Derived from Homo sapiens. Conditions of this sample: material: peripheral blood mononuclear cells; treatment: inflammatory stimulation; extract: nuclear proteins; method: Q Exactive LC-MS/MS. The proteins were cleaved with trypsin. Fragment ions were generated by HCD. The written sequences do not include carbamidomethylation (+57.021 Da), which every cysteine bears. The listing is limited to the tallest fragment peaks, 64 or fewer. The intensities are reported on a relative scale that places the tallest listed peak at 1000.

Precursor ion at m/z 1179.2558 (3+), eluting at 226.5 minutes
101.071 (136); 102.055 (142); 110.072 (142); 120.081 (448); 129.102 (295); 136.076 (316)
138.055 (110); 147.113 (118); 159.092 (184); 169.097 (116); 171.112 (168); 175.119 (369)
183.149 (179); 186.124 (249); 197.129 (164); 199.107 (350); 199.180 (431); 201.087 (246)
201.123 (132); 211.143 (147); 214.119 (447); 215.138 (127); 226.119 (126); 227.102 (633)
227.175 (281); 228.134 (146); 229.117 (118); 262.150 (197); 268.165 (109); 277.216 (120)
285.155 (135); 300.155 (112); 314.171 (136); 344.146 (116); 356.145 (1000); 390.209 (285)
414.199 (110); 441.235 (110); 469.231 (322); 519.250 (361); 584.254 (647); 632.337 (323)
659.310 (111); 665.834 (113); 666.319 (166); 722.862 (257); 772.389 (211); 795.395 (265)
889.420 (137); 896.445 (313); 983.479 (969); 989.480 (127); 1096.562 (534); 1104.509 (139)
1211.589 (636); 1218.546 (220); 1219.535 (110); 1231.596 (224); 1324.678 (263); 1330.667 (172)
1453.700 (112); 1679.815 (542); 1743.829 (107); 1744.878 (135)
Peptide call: ILN[Deamidated]DVQDRFEVNVAELPEEIDISTYIEQSR
Posterior probability: 70%
Lower-ranked matches: ILNDVQ[Deamidated]DRFEVNVAELPEEIDISTYIEQSR - 30%
These differ only in where the modification sits.
Protein's organism: Homo sapiens
Peak labels (first sequence): [(101.071, "imm Q"), (102.055, "imm E"), (120.081, "imm F"), (136.076, "imm Y"), (171.112, "int VA"), (175.119, "y(1)"), (183.149, "int LP-CO"), (186.124, "int VN-CO"), (199.107, "int PE-CO"), (199.180, "a(2)"), (201.087, "int AE"), (201.123, "int IS"), (211.143, "int LP"), (214.119, "int VN"), (227.102, "int PE"), (227.175, "b(2)"), (228.134, "int VQ"), (229.117, "int LN[Deamidated]"), (262.150, "y(2)"), (285.155, "int NVA"), (300.155, "int VAE"), (314.171, "int AEL"), (344.146, "int LN[Deamidated]D"), (356.145, "int PEE"), (390.209, "y(3)"), (414.199, "int NVAE"), (469.231, "int ELPE"), (519.250, "y(4)"), (584.254, "int PEEID"), (632.337, "y(5)"), (665.834, "b(11)^2+"), (722.862, "b(12)^2+"), (772.389, "b(13)^2+"), (795.395, "y(6)"), (896.445, "y(7)"), (983.479, "y(8)"), (1096.562, "y(9)"), (1211.589, "y(10)"), (1231.596, "b(10)"), (1324.678, "y(11)"), (1330.667, "b(11)"), (1453.700, "y(12)"), (1679.815, "y(14)")]